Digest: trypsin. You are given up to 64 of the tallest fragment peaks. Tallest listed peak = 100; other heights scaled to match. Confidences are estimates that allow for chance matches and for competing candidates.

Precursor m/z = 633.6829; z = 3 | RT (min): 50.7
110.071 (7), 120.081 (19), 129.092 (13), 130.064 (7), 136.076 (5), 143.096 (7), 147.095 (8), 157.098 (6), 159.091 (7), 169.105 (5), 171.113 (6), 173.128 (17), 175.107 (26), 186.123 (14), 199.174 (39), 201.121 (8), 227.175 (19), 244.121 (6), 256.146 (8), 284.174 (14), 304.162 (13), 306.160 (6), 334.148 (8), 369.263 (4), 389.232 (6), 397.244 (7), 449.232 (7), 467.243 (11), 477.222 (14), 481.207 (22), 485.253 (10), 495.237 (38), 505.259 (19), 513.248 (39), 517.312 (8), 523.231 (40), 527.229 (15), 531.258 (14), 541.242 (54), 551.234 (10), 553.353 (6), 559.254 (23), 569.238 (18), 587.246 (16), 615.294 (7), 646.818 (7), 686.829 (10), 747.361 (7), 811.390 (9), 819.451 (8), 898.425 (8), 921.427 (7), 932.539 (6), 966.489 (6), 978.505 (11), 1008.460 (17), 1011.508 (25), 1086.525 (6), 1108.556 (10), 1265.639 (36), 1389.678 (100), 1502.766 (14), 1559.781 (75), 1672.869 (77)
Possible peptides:
1. LLIGLPAQDELRFEER - 90%
Modified residues: none | Calculated monoisotopic mass: 1898.0262 Da | Error: +0.4 ppm | Intensity explained: 32% | Precursor neutral mass: 1898.027 Da | Order not fixed by the main ion series: A7-D9, E10-E14, E15-R16
Fragment matches: 1389.678 y11 | 1672.869 y14 | 1559.781 y13 | 227.175 b2 | 120.081 imm F | 1502.766 y12 | 304.162 y2 | 978.505 y7 | 686.829 y11-17^2 | 646.818 y10^2